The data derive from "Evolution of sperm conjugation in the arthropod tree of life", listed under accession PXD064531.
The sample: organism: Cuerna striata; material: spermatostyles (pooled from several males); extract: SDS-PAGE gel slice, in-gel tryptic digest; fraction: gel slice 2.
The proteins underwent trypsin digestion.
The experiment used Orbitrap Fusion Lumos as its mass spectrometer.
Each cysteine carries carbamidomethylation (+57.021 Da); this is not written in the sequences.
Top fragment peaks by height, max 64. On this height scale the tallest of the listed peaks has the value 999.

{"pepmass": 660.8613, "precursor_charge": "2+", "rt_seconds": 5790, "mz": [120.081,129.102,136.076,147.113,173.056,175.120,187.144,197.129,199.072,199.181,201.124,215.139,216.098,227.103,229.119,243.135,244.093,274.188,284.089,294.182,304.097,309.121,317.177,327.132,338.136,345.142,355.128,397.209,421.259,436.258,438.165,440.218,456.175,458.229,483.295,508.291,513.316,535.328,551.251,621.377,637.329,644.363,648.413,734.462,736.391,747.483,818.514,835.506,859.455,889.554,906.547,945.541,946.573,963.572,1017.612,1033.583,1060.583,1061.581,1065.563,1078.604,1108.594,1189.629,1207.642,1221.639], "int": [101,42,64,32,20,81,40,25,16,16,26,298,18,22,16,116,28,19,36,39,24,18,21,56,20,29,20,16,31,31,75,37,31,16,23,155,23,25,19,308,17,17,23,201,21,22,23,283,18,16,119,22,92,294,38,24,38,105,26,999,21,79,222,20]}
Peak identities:
y1 +R 175.120
y2 +V 274.188
y3 +F 421.259
y4 +S 508.291
y5 +L 621.377
y6 +I 734.462
y7 +T 835.506
y8 +A 906.547
y9 +G 963.572
y10 +N[Deamidated] 1078.604
y11 +E 1207.642
b2 +IE 243.135
y10-18 1060.583
y10-17 1061.581
y11-18 1189.629
a2 215.139
internal N[Deamidated]G 173.056
internal LS 201.124
internal N[Deamidated]GA 244.093
internal N[Deamidated]GAT 345.142
imm. F 120.081
Possible peptides:
1. IEN[Deamidated]GATILSFVR [0.99]
Modified residues: deamidation on N3
Molecular formula: C59H97N15O19
Precursor error: -0.4 ppm
Share of listed intensity explained: 74%
Bond coverage: 11 of 11
Observed mass: 1319.708 Da
Order taken from the database: none